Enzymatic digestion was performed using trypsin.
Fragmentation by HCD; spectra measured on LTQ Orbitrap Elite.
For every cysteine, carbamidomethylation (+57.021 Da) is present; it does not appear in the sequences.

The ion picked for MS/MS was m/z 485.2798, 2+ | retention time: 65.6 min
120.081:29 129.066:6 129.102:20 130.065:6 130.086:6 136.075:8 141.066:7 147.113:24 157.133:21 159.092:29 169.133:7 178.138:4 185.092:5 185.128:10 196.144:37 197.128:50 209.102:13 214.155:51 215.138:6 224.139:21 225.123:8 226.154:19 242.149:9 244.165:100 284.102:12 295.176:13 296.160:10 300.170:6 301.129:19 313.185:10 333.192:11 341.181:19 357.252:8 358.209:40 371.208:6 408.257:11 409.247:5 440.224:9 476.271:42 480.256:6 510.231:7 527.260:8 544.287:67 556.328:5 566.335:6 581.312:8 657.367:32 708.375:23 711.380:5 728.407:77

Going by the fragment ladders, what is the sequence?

The neutral mass calculated from the precursor m/z 485.2798 and charge 2+ is 968.545 Da.

The y ions, taken from the C-terminus, build up from water plus a proton (19.018):
y1 147.113: +128.095 = K
y2 244.165: +97.052 = P
y3 358.209: +114.044 = N
y4 544.287: +186.078 = W
y5 657.367: +113.080 = L/I
y6 728.407: +71.040 = A
Intact peptide (MH+) less the final y ion: 241.15 = a gap, perhaps L/I + Q

The b-ion series, read from the N-terminus, with a start of 1.007 (one proton):
b2 242.149: +241.142 = a gap, perhaps L/I + Q
b3 313.185: +71.036 = A

These steps get as far as [241.142]ALWNPK, leaving the gaps open. L is written for L/I.

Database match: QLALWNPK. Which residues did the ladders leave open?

241.142 = QL (calculated 241.143)
Total: 968.544 Da calculated, 968.545 Da from the precursor.

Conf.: confident, 99%
Marked peaks: 129.102 y1-H2O | 130.086 y1-NH3 | 147.113 y1 | 157.133 int. LA-CO | 159.092 Imm-W | 185.128 int. LA | 214.155 a2 | 224.139 b2-H2O | 225.123 b2-NH3 | 226.154 y2-H2O | 242.149 b2 | 244.165 y2 | 295.176 b3-H2O | 296.160 b3-NH3 | 300.170 int. LW | 301.129 int. WN | 313.185 b3 | 341.181 y3-NH3 | 358.209 y3 | 371.208 int. ALW | 408.257 b4-H2O | 409.247 b4-NH3 | 476.271 precursor-H2O++ | 527.260 y4-NH3 | 544.287 y4 | 657.367 y5 | 708.375 b6-H2O | 711.380 y6-NH3 | 728.407 y6